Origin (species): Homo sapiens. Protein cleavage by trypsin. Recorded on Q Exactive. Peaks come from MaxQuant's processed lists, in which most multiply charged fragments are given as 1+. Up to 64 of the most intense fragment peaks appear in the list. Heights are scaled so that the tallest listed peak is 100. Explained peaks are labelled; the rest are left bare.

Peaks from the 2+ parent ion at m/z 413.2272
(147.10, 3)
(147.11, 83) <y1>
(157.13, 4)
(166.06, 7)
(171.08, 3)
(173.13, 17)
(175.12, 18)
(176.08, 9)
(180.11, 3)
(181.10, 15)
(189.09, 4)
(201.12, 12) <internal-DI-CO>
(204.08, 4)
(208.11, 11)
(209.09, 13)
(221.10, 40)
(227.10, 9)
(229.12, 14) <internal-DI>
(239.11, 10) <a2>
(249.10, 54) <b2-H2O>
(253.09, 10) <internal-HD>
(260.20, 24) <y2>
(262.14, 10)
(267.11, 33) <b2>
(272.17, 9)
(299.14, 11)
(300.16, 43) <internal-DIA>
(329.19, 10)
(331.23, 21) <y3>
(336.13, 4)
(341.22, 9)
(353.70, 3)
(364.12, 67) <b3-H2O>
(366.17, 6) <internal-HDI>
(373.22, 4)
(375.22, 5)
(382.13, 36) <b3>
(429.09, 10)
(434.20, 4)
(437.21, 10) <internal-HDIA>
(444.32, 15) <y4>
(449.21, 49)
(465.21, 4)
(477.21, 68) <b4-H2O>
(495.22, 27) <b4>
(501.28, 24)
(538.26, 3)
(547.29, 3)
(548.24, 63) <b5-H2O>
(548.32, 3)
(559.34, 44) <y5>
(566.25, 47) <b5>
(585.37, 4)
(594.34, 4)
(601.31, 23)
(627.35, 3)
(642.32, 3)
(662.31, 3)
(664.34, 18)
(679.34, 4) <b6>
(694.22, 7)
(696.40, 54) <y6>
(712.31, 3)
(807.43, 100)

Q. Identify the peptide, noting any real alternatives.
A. EHDIAIK (confidence 99%)

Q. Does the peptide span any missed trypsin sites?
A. No missed cleavages.

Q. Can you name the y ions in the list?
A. y1, y2, y3, y4, y5 and y6.

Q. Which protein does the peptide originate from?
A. Cell division cycle protein 27 homolog (CDC27, P30260), residues 582 to 588.